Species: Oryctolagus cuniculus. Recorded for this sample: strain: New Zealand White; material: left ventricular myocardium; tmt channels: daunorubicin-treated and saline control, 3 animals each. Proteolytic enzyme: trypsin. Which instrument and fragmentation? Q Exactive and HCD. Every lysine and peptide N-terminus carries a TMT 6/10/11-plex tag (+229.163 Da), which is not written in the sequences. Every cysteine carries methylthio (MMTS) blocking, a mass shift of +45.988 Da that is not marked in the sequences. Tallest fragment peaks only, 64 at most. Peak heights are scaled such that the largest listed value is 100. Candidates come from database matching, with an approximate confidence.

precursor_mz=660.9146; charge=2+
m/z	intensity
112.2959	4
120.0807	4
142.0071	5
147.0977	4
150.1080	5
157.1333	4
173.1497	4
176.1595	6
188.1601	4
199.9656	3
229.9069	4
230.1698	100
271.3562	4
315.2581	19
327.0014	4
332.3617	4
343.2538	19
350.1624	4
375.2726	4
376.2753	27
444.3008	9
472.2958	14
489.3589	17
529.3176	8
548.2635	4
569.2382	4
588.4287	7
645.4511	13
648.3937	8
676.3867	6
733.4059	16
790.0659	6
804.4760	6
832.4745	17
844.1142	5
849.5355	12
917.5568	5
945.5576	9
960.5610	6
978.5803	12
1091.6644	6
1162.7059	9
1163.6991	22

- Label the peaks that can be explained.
  376.2753 y(1) +K, 489.3589 y(2) +L, 588.4287 y(3) +V, 645.4511 y(4) +G, 849.5355 y(6) +GF, 978.5803 y(7) +E, 343.2538 b(1) +I, 472.2958 b(2) +E, 529.3176 b(3) +G, 676.3867 b(4) +F, 733.4059 b(5) +G, 832.4745 b(6) +V, 945.5576 b(7) +L, 960.5610 y(7)-H2O, 315.2581 a(1), 444.3008 a(2), 648.3937 a(4), 804.4760 a(6), 120.0807 immonium F, 230.1698 cleaved tag

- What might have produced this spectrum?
  IEGFGVLK
Probability correct: 0.90
Alternative assignments: none